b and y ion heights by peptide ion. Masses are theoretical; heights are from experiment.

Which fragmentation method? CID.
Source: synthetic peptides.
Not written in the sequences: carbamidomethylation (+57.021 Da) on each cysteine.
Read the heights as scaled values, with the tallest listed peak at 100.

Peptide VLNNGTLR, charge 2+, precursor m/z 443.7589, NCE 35
175.119 4 y1
213.160 27 b2
288.203 3 y2
327.203 6 b3
337.683 6 y6++
389.251 3 y3
394.225 13 y7++
446.272 1 y4
498.267 1 b5
560.315 16 y5
599.315 1 b6
674.358 100 y6
712.399 1 b7
787.442 6 y7

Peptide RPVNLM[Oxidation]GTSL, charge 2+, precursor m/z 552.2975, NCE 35
219.134 40 y2
254.161 7 b2
320.182 3 y3
353.230 14 b3
364.200 3 b6++
377.203 7 y4
392.710 4 b7++
443.234 34 b8++
467.272 11 b4
486.750 100 b9++
524.238 15 y5
580.357 16 b5
637.323 7 y6
727.392 43 b6
751.365 9 y7
784.413 12 b7
850.434 4 y8
885.461 93 b8
947.487 1 y9
972.493 23 b9

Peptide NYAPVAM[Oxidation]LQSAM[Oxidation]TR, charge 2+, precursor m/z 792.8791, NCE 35
276.167 2 y2
278.114 8 b2
349.151 14 b3
423.202 6 y3
446.203 1 b4
485.228 1 y8++
494.239 7 y4
520.747 1 y9++
545.272 3 b5
570.281 1 y10++
581.271 12 y5
616.309 6 b6
618.807 100 y11++
654.326 42 y12++
709.330 9 y6
735.858 8 y13++
763.344 4 b7
822.414 8 y7
876.428 4 b8
969.449 9 y8
1004.487 7 b9
1040.486 18 y9
1091.519 5 b10
1139.555 2 y10
1162.556 5 b11
1236.608 63 y11
1307.645 7 y12
1309.592 2 b12
1410.639 1 b13

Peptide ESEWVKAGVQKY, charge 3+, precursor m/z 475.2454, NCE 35
182.081 4 y1
217.082 1 b2
219.621 1 y3++
269.155 2 y4++
297.666 4 y5++
310.176 5 y2
333.184 7 y6++
346.124 1 b3
380.187 1 b6++
397.232 100 y7++
415.706 1 b7++
438.235 13 y3
446.766 74 y8++
532.204 1 b4
537.303 5 y4
539.806 27 y9++
594.325 10 y5
604.327 4 y10++
621.828 3 b11++
631.272 1 b5
647.843 2 y11++
665.362 4 y6
759.367 1 b6
793.457 1 y7
830.404 1 b7
1078.604 1 y9
1114.553 1 b10

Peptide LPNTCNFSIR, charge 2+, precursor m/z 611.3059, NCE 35
175.119 1 y1
211.144 2 b2
288.203 1 y2
325.187 1 b3
375.235 6 y3
398.692 1 y6++
426.235 2 b4
449.216 1 y7++
506.237 4 y8++
522.303 4 y4
554.764 100 y9++
586.265 2 b5
636.346 6 y5
700.308 1 b6
796.377 14 y6
847.377 1 b7
897.425 13 y7
934.409 1 b8
1011.468 19 y8
1047.493 1 b9
1108.520 2 y9

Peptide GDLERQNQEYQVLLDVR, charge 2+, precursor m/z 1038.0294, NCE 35
389.214 1 y3
415.182 1 b4
471.225 1 b8++
502.298 1 y4
571.283 2 b5
615.382 2 y5
617.278 1 b10++
681.308 1 b11++
714.451 3 y6
730.842 1 b12++
752.891 1 y12++
787.384 1 b13++
813.385 3 b7
830.942 10 y13++
842.509 2 y7
843.926 1 b14++
895.463 1 y14++
901.439 1 b15++
941.444 1 b8
950.974 1 b16++
952.005 100 y15++
1005.573 12 y8
1070.486 6 b9
1134.615 2 y9
1233.549 2 b10
1262.674 2 y10
1361.608 2 b11
1376.717 2 y11
1460.676 3 b12
1504.775 3 y12
1573.760 2 b13
1660.877 1 y13
1686.845 3 b14
1801.871 87 b15
1900.940 3 b16
1903.003 1 y15

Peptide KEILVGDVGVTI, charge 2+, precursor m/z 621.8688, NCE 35
233.150 47 y2
258.145 6 b2
332.218 2 y3
371.229 19 b3
378.219 1 b7++
389.239 5 y4
427.753 1 b8++
456.263 2 b9++
484.313 23 b4
488.308 10 y5
505.798 8 b10++
556.322 70 b11++
583.381 100 b5
603.335 13 y6
640.403 5 b6
660.356 62 y7
755.430 13 b7
759.425 19 y8
854.498 19 b8
872.509 12 y9
911.520 8 b9
985.593 2 y10
1010.588 97 b10
1111.636 7 b11
1114.635 1 y11

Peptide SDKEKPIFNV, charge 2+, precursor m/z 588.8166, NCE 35
203.066 3 b2
232.129 17 y2
331.161 14 b3
343.179 1 b6++
359.218 2 y6++
379.198 17 y3
460.204 50 b4
473.256 30 b8++
487.787 100 y8++
492.282 3 y4
530.277 49 b9++
545.301 13 y9++
589.334 1 y5
685.352 2 b6
717.429 36 y6
798.436 40 b7
846.472 36 y7
945.504 50 b8
974.567 6 y8
1059.547 3 b9

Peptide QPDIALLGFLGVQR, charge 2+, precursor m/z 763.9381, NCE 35
226.119 1 b2
303.178 6 y2
341.146 1 b3
388.724 1 y7++
402.246 7 y3
445.266 2 y8++
454.230 2 b4
459.267 45 y4
525.267 2 b5
537.327 1 y10++
572.352 19 y5
638.351 4 b6
651.382 1 y12++
719.420 22 y6
751.435 13 b7
776.441 100 y7
808.456 5 b8
889.525 46 y8
955.525 4 b9
1002.609 26 y9
1068.609 13 b10
1073.647 14 y10
1125.630 3 b11
1186.731 1 y11
1224.699 2 b12
1301.758 2 y12
1352.757 2 b13
1398.810 1 y13

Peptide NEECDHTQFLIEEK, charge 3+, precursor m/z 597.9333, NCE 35
203.103 1 y3++
244.093 8 b2
259.645 1 y4++
276.155 3 y2
316.187 1 y5++
373.135 3 b3
389.721 2 y6++
393.130 1 b6++
405.198 2 y3
443.653 1 b7++
453.750 1 y7++
504.274 1 y8++
507.683 2 b8++
518.282 8 y4
533.166 1 b4
572.803 5 y9++
581.217 8 b9++
630.317 6 y10++
631.366 6 y5
637.759 2 b10++
648.193 1 b5
694.301 2 b11++
710.332 22 y11++
758.822 3 b12++
774.854 100 y12++
778.435 8 y6
785.252 1 b6
823.344 1 b13++
839.375 9 y13++
886.300 1 b7
906.493 1 y7
1007.541 1 y8
1014.358 1 b8
1144.600 1 y9
1161.427 1 b9
1259.627 1 y10
1274.511 1 b10
1387.595 1 b11

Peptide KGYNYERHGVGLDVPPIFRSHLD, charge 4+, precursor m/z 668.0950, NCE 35
232.119 1 b4++
236.114 1 y4++
247.129 2 y2
258.801 1 y6+++
314.164 1 y5++
349.187 1 b3
350.170 1 b8+++
361.198 1 y9+++
378.172 1 b6++
384.188 1 y3
387.698 1 y6++
394.221 1 y10+++
402.200 1 b10+++
421.207 1 b11+++
432.563 1 y11+++
444.240 1 y7++
456.222 2 b7++
458.902 1 b12+++
463.230 1 b4
470.258 1 y12+++
471.220 1 y4
489.265 1 y13+++
492.767 5 y8++
497.244 11 b13+++
522.288 1 y14+++
524.752 2 b8++
530.267 5 b14+++
541.293 39 y9++
541.295 39 y15+++
553.262 3 b9++
562.618 11 b15+++
590.827 10 y10++
594.969 4 b16+++
602.797 10 b10++
626.293 1 b5
627.321 2 y5
631.307 4 b11++
632.664 2 b17+++
639.015 6 y17+++
648.341 1 y11++
681.686 5 b18+++
687.849 3 b12++
733.720 4 b19+++
736.383 8 y19+++
745.363 60 b13++
755.336 1 b6
774.389 10 y6
774.398 10 y20+++
782.928 1 y14++
794.897 100 b14++
811.438 1 y15++
843.423 2 b15++
846.112 3 b22+++
847.759 4 y22+++
887.473 6 y7
911.437 1 b7
948.492 3 b17++
984.526 21 y8
1022.540 1 y18++
1048.496 1 b8
1081.579 6 y9
1105.517 1 b9
1143.593 1 b20++
1161.093 1 y20++
1180.647 1 y10
1204.586 1 b10
1212.122 1 b21++
1242.625 1 y21++
1261.607 1 b11
1465.780 1 y13
1489.718 1 b13
1564.848 1 y14
1588.787 1 b14